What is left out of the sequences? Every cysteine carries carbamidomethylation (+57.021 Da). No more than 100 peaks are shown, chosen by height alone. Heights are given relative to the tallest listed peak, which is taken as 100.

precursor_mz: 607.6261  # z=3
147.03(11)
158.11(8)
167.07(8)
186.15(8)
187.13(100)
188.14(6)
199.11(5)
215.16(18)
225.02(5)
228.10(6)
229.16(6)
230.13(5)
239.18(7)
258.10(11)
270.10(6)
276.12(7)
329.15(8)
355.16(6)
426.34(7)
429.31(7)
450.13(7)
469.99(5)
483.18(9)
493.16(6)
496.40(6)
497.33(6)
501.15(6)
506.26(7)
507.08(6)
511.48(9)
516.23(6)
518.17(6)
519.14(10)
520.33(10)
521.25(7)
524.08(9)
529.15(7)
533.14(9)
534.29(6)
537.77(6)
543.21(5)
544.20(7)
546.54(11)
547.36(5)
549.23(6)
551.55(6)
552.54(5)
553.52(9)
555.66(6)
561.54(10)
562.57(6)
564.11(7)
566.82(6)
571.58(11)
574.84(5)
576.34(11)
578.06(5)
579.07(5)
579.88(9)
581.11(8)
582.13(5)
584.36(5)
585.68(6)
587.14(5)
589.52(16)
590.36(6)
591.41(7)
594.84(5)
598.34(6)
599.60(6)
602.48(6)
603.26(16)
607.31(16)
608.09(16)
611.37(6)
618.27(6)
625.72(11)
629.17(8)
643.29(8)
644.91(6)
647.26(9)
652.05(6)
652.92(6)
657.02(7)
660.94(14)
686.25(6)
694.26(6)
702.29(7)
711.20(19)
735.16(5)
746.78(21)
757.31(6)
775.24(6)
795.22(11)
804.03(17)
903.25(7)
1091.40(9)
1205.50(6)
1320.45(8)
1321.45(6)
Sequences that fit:
1. TLNATN(deam)NSTQQKNEEK: fairly high
PTMs: deamidation on N6
Formula: C72H121N23O32
Precursor mass error: +0.9 ppm
Matched intensity: 39%
Observed mass: 1819.856 Da
Peak assignments: 147.03 is y(1), 187.13 is a(2), 215.16 is b(2), 258.10 is y(2)-H2O, 276.12 is y(2), 329.15 is b(3), 483.18 is b(5)-H2O, 519.14 is y(4), 524.08 is b(10)^2, 546.54 is y(9)^2, 603.26 is y(10)^2, 643.29 is b(12)-NH3^2 or b(12)-H2O^2, 647.26 is y(5), 660.94 is y(11)^2, 711.20 is y(12)^2, 746.78 is y(13)^2, 757.31 is y(6)-H2O, 775.24 is y(6), 804.03 is y(14)^2, 903.25 is y(7), 1091.40 is y(9), 1205.50 is y(10), 1320.45 is y(11), 1321.45 is y(11)+i

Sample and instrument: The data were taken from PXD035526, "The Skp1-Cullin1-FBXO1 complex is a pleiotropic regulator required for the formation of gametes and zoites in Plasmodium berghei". Species of origin: Plasmodium berghei anka. Fragment m/z values are accurate only to about 0.5.